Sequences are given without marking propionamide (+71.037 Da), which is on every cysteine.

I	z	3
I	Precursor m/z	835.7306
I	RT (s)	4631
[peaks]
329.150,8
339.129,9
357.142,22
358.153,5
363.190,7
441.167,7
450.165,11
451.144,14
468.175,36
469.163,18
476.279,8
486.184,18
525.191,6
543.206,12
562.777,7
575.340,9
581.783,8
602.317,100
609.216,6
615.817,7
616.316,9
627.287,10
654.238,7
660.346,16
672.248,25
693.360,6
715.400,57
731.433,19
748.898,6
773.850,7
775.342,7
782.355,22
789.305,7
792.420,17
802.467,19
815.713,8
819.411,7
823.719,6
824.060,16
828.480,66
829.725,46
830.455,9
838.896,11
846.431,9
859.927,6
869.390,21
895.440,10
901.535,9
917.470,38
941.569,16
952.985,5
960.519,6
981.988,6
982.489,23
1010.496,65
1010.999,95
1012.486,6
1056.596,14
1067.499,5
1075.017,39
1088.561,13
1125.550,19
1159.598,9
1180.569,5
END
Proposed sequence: HQDVFNQPTLNSFM[Oxidation]GLGQAAWK
Certainty: highly likely
Mods: oxidation on M14 | Formula: C112H165N31O33S | Calculated monoisotopic mass: 2504.1907 Da | Bond coverage: 7 of 21 | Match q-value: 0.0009 | Protein: Fumarylacetoacetase (FAH, P16930)
What each peak is:
| m/z | ion |
|---|---|
| 829.73 | precursor-H2O 3+ |
| 869.39 | b(7) |
| 660.35 | y(6) |
| 627.29 | b(5) |
| 830.46 | y(8) |
| 581.78 | b(10)-H2O 2+ |
| 562.78 | y(10) 2+ |
| 1180.57 | b(10) |
| 1067.50 | b(9) |
Apparently also in the isolation window: AKPYEGSILEADCDILIPAASEK [z=3] - y(3) 363.19, y(6) 602.32, y(7) 715.40, y(8) 828.48, b(8) 846.43, y(9) 941.57, y(10) 1056.60, b(10) 1088.56, b(11) 1159.60

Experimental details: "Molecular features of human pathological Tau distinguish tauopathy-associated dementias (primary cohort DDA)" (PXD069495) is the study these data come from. The sample was taken from Homo sapiens. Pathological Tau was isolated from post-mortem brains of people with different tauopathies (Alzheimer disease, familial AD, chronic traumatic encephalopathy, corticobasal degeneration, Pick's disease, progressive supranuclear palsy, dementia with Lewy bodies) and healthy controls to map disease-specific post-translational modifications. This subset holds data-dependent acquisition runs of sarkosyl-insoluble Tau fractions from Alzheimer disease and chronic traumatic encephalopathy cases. Conditions of this sample: material: cerebral cortex; clinical group: chronic traumatic encephalopathy; extract: sarkosyl-insoluble fraction. Digestion: trypsin. MS instrument: timsTOF Pro.